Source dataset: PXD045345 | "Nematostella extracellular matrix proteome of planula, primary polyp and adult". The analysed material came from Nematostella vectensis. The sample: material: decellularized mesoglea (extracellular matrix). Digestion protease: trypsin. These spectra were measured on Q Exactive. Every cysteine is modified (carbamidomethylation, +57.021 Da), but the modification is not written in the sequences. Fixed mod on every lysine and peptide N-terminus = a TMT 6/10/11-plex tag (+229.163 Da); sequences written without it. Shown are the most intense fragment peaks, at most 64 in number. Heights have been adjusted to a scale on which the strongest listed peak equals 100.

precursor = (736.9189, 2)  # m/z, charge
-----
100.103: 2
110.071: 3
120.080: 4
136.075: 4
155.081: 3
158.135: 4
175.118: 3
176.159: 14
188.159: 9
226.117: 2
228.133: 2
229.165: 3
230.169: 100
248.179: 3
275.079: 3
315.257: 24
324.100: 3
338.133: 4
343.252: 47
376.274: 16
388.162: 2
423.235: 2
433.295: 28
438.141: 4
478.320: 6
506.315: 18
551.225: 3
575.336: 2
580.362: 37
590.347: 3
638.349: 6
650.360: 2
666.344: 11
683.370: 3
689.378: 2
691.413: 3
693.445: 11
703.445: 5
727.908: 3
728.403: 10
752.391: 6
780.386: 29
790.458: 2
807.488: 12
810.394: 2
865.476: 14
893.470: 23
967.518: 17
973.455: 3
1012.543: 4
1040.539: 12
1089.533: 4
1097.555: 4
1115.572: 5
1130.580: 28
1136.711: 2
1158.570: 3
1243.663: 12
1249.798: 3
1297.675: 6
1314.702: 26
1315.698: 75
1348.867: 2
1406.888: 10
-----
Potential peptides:
  LYCNIFGK (very strong)
Modified residues: only the fixed ones | Molecular formula: C63[13C]8H111N13[15N]2O16S | Precursor error: -2.1 ppm | Explained intensity: 69% | Bond coverage: 7 of 7 | Specificity: one end was not made by the enzyme | Residues the ladder does not order: none
Assignments:
-----
100.103: 2 (unknown)
110.071: 3 (unknown)
120.080: 4 (F immonium)
136.075: 4 (Y immonium)
155.081: 3 (unknown)
158.135: 4 (unknown)
175.118: 3 (unknown)
176.159: 14 (unknown)
188.159: 9 (unknown)
226.117: 2 (unknown)
228.133: 2 (int NI)
229.165: 3 (unknown)
230.169: 100 (intact tag)
248.179: 3 (unknown)
275.079: 3 (int CN)
315.257: 24 (a1)
324.100: 3 (int YC)
338.133: 4 (unknown)
343.252: 47 (b1)
376.274: 16 (y1)
388.162: 2 (int CNI)
423.235: 2 (unknown)
433.295: 28 (y2)
438.141: 4 (int YCN)
478.320: 6 (a2)
506.315: 18 (b2)
551.225: 3 (int YCNI)
575.336: 2 (unknown)
580.362: 37 (y3)
590.347: 3 (unknown)
638.349: 6 (a3)
650.360: 2 (unknown)
666.344: 11 (b3)
683.370: 3 (unknown)
689.378: 2 (unknown)
691.413: 3 (unknown)
693.445: 11 (y4)
703.445: 5 (unknown)
727.908: 3 (parent-H2O^2)
728.403: 10 (parent-NH3^2)
752.391: 6 (a4)
780.386: 29 (b4)
790.458: 2 (y5-NH3)
807.488: 12 (y5)
810.394: 2 (unknown)
865.476: 14 (a5)
893.470: 23 (b5)
967.518: 17 (y6)
973.455: 3 (unknown)
1012.543: 4 (a6)
1040.539: 12 (b6)
1089.533: 4 (unknown)
1097.555: 4 (b7)
1115.572: 5 (unknown)
1130.580: 28 (y7)
1136.711: 2 (unknown)
1158.570: 3 (unknown)
1243.663: 12 (unknown)
1249.798: 3 (unknown)
1297.675: 6 (unknown)
1314.702: 26 (unknown)
1315.698: 75 (unknown)
1348.867: 2 (unknown)
1406.888: 10 (unknown)
-----